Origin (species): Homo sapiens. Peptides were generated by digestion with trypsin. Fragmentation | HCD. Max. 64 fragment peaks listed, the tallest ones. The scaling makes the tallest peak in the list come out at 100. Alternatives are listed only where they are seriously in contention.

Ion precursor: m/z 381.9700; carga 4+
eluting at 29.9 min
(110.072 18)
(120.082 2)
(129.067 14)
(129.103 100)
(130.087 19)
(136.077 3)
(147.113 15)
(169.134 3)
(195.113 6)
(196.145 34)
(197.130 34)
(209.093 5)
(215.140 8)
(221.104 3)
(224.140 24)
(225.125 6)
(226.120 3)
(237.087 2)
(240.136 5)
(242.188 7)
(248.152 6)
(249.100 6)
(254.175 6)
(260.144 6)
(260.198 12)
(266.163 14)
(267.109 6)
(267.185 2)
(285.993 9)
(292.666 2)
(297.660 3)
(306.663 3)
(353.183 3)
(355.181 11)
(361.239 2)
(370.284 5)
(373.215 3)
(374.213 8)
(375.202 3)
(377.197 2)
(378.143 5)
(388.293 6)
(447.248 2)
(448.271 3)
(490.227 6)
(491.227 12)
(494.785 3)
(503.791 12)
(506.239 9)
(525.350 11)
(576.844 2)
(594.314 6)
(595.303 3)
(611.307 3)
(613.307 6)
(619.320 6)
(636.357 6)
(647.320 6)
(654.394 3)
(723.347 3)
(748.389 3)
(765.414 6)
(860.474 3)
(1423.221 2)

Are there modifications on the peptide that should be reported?
No modification to report.

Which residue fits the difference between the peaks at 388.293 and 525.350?
The spacing of 137.057 matches histidine (H), whose residue mass is 137.059.

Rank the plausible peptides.
QIMKEIQEHKIK
Estimated confidence: 99%

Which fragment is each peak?
110.072: immonium H, 129.103: y1-H2O+, 130.087: y1-NH3+, 147.113: y1+, 224.140: b2-H2O+, 225.125: b2-NH3+, 242.188: y2-H2O+, 260.198: y2+, 306.663: b5-H2O++, 355.181: b3-H2O+, 370.284: y3-H2O+, 388.293: y3+, 448.271: y7++, 503.791: y8-H2O++, 525.350: y4+, 576.844: y9++, 613.307: b5-NH3+, 654.394: y5+

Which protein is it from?
Septin-7 (SEPTIN7, Q16181), residues 210 to 221.

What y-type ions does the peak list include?
y1, y2, y3, y4, y5, y7 and y9.

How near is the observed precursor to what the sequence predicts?
The error is +1.0 ppm relative to the theoretical m/z of 381.9696.